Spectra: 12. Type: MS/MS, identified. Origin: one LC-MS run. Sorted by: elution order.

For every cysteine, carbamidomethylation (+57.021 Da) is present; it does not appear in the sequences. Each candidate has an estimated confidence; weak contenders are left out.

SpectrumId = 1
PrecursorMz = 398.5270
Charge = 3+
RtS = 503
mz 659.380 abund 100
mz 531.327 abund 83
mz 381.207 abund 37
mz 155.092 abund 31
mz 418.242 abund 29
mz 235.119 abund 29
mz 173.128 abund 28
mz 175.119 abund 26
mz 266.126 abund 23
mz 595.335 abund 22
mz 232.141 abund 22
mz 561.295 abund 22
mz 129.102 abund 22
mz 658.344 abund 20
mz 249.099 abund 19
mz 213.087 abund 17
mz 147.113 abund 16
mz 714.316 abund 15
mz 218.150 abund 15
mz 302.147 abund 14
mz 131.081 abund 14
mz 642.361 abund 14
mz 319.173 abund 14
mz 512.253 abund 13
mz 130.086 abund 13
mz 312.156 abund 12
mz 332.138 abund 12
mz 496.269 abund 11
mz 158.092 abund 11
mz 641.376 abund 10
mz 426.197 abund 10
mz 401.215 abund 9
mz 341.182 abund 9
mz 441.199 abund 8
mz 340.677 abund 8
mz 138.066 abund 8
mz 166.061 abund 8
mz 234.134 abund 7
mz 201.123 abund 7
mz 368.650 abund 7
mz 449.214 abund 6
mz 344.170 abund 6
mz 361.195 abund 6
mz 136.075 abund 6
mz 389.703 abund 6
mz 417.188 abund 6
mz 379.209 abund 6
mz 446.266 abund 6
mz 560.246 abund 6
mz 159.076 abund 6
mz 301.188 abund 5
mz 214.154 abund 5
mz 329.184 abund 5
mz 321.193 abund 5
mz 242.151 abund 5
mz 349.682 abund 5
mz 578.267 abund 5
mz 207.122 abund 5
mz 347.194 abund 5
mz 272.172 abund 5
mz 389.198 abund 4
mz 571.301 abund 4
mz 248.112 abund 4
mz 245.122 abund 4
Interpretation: SAALHSDHAER - fairly confident
Mass error: +0.6 ppm
Protein's organism: Mus musculus
What each peak is: y_1 (175.119) | y_4 (512.253) | y_6 (714.316) | b_2 (159.076) | y_1-NH3 (158.092) | y_7-H2O++ (417.188) | a_2 (131.081)

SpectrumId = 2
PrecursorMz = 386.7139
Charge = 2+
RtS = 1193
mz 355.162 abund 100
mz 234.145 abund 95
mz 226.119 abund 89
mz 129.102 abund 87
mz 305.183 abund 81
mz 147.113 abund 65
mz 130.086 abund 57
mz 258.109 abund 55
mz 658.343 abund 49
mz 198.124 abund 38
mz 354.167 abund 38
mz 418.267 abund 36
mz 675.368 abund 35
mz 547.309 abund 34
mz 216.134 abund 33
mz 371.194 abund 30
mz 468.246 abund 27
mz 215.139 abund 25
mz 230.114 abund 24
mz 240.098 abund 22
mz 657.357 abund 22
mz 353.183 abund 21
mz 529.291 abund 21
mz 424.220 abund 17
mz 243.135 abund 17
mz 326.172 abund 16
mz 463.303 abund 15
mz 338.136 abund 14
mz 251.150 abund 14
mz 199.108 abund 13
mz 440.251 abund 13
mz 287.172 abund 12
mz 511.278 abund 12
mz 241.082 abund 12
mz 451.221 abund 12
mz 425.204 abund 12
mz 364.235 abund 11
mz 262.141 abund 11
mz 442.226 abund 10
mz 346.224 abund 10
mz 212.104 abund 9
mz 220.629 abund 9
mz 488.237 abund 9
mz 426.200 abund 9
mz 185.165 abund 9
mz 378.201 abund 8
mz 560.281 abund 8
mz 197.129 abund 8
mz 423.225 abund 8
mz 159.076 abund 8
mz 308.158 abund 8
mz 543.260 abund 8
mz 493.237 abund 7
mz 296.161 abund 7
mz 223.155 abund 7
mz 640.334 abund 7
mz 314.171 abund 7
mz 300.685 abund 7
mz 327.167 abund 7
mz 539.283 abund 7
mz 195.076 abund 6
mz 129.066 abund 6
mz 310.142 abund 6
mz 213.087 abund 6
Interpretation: QEPIASK - confident
Mass error: +0.7 ppm
Protein's organism: Mus musculus
What each peak is: y_1 (147.113) | y_2 (234.145) | y_3 (305.183) | y_4 (418.267) | b_2 (258.109) | b_3 (355.162) | b_4 (468.246) | b_5 (539.283) | y_1-H2O (129.102) | y_1-NH3 (130.086) | y_2-H2O (216.134) | y_3-H2O (287.172) | y_6-NH3++ (314.171) | b_2-H2O (240.098) | b_2-NH3 (241.082) | b_3-NH3 (338.136) | b_4-NH3 (451.221) | a_2 (230.114) | a_3 (327.167) | a_4 (440.251) | precursor-NH3++ (378.201) | int AS (159.076)

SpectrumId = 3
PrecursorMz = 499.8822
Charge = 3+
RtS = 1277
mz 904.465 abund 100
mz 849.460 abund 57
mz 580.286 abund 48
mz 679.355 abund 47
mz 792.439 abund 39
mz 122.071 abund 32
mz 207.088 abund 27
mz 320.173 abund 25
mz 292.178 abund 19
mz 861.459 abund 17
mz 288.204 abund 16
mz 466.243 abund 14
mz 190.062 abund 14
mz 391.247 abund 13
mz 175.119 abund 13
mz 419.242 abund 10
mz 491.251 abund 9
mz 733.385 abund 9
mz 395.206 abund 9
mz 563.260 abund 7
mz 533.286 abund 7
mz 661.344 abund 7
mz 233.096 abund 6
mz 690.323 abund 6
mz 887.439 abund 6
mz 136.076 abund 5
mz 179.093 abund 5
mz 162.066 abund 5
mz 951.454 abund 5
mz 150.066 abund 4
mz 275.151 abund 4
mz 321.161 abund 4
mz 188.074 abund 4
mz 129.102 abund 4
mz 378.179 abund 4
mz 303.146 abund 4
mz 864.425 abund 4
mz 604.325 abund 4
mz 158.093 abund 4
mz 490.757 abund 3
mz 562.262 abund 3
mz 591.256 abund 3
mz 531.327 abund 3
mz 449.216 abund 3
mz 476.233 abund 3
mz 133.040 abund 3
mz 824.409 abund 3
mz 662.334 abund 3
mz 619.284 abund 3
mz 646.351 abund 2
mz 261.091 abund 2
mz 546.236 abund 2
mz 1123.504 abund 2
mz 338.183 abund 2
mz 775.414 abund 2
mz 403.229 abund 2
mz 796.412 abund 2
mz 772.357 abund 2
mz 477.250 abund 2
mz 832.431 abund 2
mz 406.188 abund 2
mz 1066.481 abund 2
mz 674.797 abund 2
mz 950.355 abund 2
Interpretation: MENGDSMSDKDLR - fairly confident
Mass error: +0.8 ppm
What each peak is: y_1 (175.119) | y_2 (288.204) | y_3 (403.229) | y_4 (531.327) | y_5 (646.351) | y_6 (733.385) | y_7 (864.425) | y_8 (951.454) | y_8++ (476.233) | y_9 (1066.481) | y_10 (1123.504) | y_10++ (562.262) | y_11++ (619.284) | b_2 (261.091) | y_1-NH3 (158.093) | y_12-H2O++ (674.797) | a_2 (233.096)

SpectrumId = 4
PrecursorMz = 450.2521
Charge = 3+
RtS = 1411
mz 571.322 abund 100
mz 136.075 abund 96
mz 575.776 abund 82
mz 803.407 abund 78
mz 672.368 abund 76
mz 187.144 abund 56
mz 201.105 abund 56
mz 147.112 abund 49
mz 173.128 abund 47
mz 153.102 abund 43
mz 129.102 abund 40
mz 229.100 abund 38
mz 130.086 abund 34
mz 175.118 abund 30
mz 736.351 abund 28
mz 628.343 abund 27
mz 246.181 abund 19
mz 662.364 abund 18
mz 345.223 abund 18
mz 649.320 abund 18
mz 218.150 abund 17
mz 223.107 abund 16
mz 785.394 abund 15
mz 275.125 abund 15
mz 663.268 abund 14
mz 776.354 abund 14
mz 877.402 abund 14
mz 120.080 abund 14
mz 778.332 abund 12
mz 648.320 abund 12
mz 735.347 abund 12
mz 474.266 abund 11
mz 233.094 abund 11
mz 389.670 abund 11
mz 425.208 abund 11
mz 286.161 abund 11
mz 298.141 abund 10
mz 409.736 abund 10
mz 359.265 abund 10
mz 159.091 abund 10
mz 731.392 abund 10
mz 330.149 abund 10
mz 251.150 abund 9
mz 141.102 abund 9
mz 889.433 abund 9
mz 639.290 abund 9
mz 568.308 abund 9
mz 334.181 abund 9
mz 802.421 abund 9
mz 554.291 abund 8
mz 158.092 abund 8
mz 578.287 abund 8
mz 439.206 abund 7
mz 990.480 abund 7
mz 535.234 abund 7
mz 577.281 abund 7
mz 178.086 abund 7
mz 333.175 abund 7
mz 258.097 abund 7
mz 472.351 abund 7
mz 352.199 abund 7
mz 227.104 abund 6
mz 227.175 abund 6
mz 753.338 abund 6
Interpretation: TLHHECVILVK - confident
Mass error: +0.9 ppm
Protein's organism: Mus musculus
What each peak is: y_1 (147.112) | y_2 (246.181) | y_3 (359.265) | y_4 (472.351) | b_3 (352.199) | b_6 (778.332) | b_6++ (389.670) | b_7 (877.402) | b_7++ (439.206) | b_8 (990.480) | y_1-H2O (129.102) | y_1-NH3 (130.086) | a_2 (187.144)

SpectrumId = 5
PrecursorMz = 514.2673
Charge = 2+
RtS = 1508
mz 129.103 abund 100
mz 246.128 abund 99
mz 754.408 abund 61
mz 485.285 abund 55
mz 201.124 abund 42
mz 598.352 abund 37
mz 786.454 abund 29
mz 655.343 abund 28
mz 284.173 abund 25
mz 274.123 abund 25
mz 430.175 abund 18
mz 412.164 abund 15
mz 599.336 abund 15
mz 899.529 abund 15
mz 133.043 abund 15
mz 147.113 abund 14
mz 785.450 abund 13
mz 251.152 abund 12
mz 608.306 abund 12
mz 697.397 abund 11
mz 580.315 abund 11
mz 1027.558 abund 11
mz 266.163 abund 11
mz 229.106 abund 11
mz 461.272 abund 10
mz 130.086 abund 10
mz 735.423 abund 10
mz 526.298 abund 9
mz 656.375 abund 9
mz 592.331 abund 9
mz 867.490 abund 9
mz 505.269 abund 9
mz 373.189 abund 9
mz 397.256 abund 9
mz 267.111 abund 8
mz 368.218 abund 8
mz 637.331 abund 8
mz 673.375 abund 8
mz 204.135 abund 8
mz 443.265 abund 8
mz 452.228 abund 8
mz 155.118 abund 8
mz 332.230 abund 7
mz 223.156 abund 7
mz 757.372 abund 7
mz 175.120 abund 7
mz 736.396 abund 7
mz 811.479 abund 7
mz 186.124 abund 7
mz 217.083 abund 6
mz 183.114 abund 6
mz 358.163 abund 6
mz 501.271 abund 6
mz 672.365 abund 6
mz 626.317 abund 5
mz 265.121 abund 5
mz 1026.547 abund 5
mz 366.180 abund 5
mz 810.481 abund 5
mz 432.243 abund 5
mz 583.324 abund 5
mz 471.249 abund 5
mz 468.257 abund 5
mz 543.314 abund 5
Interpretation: CLVEELHK - confident
Mass error: +3.1 ppm
Protein's organism: Mus musculus
What each peak is: y_1 (147.113) | y_2 (284.173) | y_3 (397.256) | y_4 (526.298) | y_5 (655.343) | y_6 (754.408) | y_7 (867.490) | b_2 (274.123) | b_3 (373.189) | y_1-H2O (129.103) | y_1-NH3 (130.086) | y_2-H2O (266.163) | y_5-H2O (637.331) | y_6-H2O (736.396) | a_1 (133.043) | a_2 (246.128) | precursor-H2O++ (505.269) | int VEE (358.163) | int LVEE (471.249)
Probably co-isolated: DIKGVSEIVHEGKK, 3+, precursor 513.62. Ions: y_3 (332.230) | y_4 (461.272) | y_6 (697.397) | y_7 (810.481)

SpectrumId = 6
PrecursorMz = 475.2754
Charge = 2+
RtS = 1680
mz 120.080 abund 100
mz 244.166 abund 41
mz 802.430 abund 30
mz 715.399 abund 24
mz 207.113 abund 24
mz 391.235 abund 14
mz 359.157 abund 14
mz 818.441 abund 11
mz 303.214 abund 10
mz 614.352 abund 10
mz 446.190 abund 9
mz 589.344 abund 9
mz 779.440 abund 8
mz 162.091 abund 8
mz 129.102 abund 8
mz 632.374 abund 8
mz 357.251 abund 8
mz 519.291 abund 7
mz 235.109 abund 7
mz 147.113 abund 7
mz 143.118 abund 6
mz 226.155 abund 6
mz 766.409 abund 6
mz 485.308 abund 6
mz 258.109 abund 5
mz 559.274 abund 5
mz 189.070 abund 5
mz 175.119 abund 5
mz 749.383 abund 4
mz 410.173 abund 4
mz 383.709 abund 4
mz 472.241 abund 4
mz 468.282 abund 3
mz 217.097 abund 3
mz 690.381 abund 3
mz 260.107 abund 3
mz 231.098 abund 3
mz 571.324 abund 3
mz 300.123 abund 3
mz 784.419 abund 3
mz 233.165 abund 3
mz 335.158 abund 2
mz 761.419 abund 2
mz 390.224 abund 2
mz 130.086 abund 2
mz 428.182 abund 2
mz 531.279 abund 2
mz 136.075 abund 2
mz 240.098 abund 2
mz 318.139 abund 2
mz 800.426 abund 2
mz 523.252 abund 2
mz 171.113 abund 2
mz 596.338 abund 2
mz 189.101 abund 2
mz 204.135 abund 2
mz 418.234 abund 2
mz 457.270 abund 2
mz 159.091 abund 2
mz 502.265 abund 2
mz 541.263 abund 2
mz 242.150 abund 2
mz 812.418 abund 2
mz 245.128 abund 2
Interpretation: GLFLTDKR - confident
Mass error: -3.2 ppm
Protein's organism: Mus musculus
What each peak is: y_1 (175.119) | y_2 (303.214) | y_4 (519.291) | y_5 (632.374) | y_6 (779.440) | y_6++ (390.224) | b_2 (171.113) | y_4-NH3 (502.265) | a_2 (143.118) | imm F (120.080)
Probably co-isolated: FSTEQLPK, 2+, precursor 475.25. Ions: y_1 (147.113) | b_2 (235.109) | y_2 (244.166) | y_3 (357.251) | y_4 (485.308) | y_5 (614.352) | y_6 (715.399) | y_7 (802.430)

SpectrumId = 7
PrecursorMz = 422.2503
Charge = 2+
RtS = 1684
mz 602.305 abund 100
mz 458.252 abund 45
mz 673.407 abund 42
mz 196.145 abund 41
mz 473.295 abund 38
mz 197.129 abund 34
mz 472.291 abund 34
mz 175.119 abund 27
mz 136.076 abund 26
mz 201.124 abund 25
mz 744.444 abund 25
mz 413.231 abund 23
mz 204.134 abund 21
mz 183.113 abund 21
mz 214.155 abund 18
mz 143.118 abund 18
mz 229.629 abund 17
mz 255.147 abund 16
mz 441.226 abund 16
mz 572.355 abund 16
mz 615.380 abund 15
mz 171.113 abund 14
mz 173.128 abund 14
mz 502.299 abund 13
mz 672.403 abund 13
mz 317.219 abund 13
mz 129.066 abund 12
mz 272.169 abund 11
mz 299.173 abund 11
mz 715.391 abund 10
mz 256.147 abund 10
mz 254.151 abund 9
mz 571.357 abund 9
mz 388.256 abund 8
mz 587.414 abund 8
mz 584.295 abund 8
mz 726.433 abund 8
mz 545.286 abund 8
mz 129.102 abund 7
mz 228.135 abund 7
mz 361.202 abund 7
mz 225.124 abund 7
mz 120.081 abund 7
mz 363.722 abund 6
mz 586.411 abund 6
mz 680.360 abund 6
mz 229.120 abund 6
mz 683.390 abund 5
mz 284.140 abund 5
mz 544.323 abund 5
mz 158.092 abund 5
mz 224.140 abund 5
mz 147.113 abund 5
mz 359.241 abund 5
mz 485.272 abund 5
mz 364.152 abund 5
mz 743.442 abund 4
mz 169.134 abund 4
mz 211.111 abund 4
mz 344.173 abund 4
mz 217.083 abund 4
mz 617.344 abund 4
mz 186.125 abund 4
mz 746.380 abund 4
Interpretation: EVLNALGK - fairly confident
Mass error: -0.1 ppm
Protein's organism: Mus musculus
What each peak is: y_1 (147.113) | y_2 (204.134) | y_3 (317.219) | y_4 (388.256) | y_5 (502.299) | y_6 (615.380) | b_2 (229.120) | y_1-H2O (129.102) | y_2-H2O (186.125) | y_5-NH3 (485.272) | b_2-H2O (211.111) | b_7-NH3 (680.360) | a_2 (201.124)
Probably co-isolated: VATVSLPR, 2+, precursor 421.76. Ions: b_2 (171.113) | y_1 (175.119) | y_4 (472.291) | y_5 (571.357) | y_6 (672.403) | y_7 (743.442)

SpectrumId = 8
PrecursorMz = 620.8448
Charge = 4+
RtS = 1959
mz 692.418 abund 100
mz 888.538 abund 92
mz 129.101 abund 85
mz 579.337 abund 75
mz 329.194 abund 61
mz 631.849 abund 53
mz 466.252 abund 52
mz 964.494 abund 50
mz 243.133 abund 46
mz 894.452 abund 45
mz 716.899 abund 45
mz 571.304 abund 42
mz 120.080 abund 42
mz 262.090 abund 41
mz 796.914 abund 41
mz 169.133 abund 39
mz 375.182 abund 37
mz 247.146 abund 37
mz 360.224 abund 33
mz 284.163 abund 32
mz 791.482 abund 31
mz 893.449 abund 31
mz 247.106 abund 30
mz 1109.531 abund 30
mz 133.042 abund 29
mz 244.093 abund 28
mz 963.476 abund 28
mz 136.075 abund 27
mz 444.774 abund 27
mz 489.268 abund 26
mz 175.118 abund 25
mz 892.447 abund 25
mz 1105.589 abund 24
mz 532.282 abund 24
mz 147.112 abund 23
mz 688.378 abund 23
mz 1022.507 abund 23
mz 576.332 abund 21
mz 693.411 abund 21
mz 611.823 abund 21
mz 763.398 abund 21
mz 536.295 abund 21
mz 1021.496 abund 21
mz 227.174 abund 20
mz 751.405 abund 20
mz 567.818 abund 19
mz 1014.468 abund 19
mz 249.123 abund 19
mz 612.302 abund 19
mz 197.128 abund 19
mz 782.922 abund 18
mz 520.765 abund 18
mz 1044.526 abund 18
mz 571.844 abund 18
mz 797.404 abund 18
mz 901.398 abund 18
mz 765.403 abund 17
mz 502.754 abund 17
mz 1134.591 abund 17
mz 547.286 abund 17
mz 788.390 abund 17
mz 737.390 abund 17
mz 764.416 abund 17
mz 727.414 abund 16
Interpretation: KILEATAHAQAQLGCPVIIHPGR - confident
Mass error: +0.8 ppm
Protein's organism: Mus musculus
What each peak is: y_1 (175.118) | y_3 (329.194) | y_4 (466.252) | y_5 (579.337) | y_6 (692.418) | y_7 (791.482) | y_8 (888.538) | y_8++ (444.774) | y_10 (1105.589) | b_11++ (567.818) | b_12++ (631.849) | b_13++ (688.378) | b_14++ (716.899) | b_15++ (796.914) | b_3-H2O++ (169.133) | b_15-NH3++ (788.390) | imm C(cam) (133.042)

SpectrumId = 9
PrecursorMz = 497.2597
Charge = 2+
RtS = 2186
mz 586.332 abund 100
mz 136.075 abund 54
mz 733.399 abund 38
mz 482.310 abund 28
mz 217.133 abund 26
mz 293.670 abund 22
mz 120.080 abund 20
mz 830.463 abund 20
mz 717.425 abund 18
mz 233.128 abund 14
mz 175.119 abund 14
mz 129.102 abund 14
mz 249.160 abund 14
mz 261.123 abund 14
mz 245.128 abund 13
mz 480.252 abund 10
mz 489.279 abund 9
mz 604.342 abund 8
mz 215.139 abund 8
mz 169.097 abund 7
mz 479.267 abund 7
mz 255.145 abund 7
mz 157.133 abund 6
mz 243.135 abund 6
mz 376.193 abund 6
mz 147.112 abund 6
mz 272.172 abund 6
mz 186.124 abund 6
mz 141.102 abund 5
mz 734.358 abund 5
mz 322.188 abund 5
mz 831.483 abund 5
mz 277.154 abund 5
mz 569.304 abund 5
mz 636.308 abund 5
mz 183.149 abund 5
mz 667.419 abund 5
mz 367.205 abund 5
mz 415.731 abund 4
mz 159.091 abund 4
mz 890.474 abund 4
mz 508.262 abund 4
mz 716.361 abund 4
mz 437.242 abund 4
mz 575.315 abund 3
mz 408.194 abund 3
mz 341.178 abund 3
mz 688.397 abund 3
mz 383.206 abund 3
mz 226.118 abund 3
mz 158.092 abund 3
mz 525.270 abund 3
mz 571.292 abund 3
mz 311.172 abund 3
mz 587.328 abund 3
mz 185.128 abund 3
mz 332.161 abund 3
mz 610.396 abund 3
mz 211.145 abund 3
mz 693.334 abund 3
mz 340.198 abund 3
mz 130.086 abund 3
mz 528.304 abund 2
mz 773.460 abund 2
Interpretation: YPFPLSNR - confident
Mass error: -3.1 ppm
Protein's organism: Mus musculus
What each peak is: y_1 (175.119) | y_3 (376.193) | y_4 (489.279) | y_5 (586.332) | y_5++ (293.670) | y_6 (733.399) | y_6++ (367.205) | y_7 (830.463) | y_7++ (415.731) | b_2 (261.123) | b_3 (408.194) | y_1-NH3 (158.092) | y_5-NH3 (569.304) | a_2 (233.128) | int PL-CO (183.149) | int PL (211.145) | int PF-CO (217.133) | int PF (245.128) | imm F (120.080) | imm Y (136.075)

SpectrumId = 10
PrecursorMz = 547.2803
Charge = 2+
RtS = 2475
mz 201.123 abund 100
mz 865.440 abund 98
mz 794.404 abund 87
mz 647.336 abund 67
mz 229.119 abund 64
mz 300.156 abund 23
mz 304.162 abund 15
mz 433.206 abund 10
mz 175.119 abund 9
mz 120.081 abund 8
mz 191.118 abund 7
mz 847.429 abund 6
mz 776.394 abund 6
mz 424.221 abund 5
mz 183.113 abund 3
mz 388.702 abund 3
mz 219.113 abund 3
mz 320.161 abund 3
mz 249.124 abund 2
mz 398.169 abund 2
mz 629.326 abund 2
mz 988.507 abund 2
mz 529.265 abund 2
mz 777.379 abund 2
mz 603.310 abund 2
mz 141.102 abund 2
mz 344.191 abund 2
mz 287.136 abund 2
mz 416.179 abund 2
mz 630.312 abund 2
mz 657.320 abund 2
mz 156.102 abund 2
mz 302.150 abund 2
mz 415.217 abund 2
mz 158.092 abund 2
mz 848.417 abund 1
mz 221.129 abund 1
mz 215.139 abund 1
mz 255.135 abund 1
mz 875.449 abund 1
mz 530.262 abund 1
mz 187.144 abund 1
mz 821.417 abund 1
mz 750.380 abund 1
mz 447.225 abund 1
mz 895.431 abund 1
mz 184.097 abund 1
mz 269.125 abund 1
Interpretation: DLAFTLEER - confident
Mass error: +0.8 ppm
Protein's organism: Mus musculus
What each peak is: y_1 (175.119) | y_2 (304.162) | y_3 (433.206) | y_5 (647.336) | y_6 (794.404) | y_7 (865.440) | b_2 (229.119) | b_3 (300.156) | b_4 (447.225) | y_1-NH3 (158.092) | y_2-NH3 (287.136) | y_3-NH3 (416.179) | y_4-NH3 (529.265) | y_5-H2O (629.326) | y_5-NH3 (630.312) | y_6-H2O (776.394) | y_6-NH3 (777.379) | y_6-H2O++ (388.702) | y_7-H2O (847.429) | y_7-NH3 (848.417) | y_7-H2O++ (424.221) | b_5-H2O (530.262) | a_2 (201.123) | int TL-CO (187.144) | int AF-CO (191.118) | int TL (215.139) | int AF (219.113) | int FT-CO (221.129) | int FT (249.124) | int AFT-H2O (302.150) | int AFT (320.161) | imm F (120.081)

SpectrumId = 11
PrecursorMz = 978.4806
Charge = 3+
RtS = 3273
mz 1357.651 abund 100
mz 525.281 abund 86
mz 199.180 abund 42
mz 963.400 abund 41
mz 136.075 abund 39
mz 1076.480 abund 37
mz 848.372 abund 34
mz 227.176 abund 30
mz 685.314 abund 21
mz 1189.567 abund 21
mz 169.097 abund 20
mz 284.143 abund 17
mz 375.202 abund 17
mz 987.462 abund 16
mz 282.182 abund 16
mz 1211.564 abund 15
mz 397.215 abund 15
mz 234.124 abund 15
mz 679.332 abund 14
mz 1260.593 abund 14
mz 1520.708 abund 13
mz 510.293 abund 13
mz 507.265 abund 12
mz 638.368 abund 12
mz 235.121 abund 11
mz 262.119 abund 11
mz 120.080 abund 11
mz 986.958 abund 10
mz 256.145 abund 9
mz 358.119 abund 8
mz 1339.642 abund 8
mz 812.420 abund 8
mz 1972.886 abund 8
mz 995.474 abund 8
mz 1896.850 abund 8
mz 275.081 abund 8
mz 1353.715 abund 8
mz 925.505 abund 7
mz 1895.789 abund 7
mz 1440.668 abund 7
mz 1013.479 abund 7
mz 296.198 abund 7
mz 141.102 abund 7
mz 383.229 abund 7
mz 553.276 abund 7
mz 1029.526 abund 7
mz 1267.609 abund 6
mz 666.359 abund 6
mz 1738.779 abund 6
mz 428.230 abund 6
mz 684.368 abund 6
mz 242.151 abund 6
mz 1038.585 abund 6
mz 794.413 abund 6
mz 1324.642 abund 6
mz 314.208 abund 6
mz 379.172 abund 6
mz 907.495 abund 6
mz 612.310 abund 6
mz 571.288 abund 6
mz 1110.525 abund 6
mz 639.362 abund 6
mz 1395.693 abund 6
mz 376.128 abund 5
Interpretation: ILSSPWLQICNTYPALLDYCPGSHK - confident
Mass error: -1.8 ppm
Protein's organism: Mus musculus
What each peak is: y_4 (428.230) | y_5 (525.281) | y_6 (685.314) | y_7 (848.372) | y_8 (963.400) | y_9 (1076.480) | y_10 (1189.567) | y_11 (1260.593) | y_12 (1357.651) | y_12++ (679.332) | y_13 (1520.708) | b_2 (227.176) | b_3 (314.208) | b_6 (684.368) | b_8 (925.505) | b_9 (1038.585) | y_5-H2O (507.265) | y_12-H2O (1339.642) | b_3-H2O (296.198) | b_4-H2O (383.229) | b_6-H2O (666.359) | b_8-H2O (907.495) | b_12-H2O (1395.693) | a_2 (199.180) | int PA-CO (141.102) | int PA (169.097) | int LQ (242.151) | int CN (275.081) | int PAL (282.182) | int CNT-H2O (358.119) | int CNT (376.128) | int PGSH (379.172) | int PALLD (510.293) | int PWLQI (638.368) | imm Y (136.075)

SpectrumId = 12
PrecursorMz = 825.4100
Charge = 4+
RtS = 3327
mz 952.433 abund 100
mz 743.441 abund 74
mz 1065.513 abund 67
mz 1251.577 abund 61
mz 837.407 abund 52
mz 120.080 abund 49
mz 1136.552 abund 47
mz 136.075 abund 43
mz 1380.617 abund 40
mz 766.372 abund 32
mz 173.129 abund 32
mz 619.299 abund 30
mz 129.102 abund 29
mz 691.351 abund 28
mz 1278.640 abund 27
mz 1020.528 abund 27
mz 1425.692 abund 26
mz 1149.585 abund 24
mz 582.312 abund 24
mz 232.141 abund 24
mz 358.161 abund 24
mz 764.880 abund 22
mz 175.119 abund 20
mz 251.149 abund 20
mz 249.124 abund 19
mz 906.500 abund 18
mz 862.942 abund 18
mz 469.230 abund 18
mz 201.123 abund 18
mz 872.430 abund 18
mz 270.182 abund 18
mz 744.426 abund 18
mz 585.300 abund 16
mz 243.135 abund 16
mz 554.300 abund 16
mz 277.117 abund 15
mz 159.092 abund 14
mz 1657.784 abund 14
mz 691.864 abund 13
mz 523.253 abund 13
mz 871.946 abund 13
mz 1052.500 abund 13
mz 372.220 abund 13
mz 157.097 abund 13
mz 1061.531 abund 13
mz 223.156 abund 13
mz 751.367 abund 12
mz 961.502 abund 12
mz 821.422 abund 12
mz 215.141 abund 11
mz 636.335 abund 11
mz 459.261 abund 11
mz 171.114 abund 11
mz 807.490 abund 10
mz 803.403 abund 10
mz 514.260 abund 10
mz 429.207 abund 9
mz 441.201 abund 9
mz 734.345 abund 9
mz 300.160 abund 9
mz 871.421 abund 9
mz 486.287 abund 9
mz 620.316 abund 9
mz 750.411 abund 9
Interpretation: HLWKPAVEAYGEFLTMFEENYPETLKR - confident
Mass error: -1.8 ppm
Protein's organism: Mus musculus
What each peak is: y_1 (175.119) | y_6 (743.441) | y_6++ (372.220) | y_7 (906.500) | y_9 (1149.585) | y_10 (1278.640) | y_11 (1425.692) | y_13 (1657.784) | y_17++ (1052.500) | b_2 (251.149) | b_12++ (691.351) | b_13++ (764.880) | b_14++ (821.422) | b_15++ (871.946) | b_15-H2O++ (862.942) | a_2 (223.156) | imm F (120.080) | imm Y (136.075) | imm W (159.092)

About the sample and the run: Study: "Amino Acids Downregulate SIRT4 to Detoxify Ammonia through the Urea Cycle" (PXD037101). Sample source (organism): Mus musculus. FASP digestion with trypsin, immunoaffinity enrichment of carbamyl-lysine peptides with a pan-anti-carbamyl lysine antibody, desalting; nanoLC C18 reversed-phase on an Orbitrap Fusion Lumos, data-dependent acquisition with HCD fragmentation. Sample conditions: material: liver; extract: carbamyl-lysine peptide immunoenrichment. The proteins underwent trypsin digestion. Mass spectrometer: Orbitrap Fusion Lumos. Fragmentation method: HCD.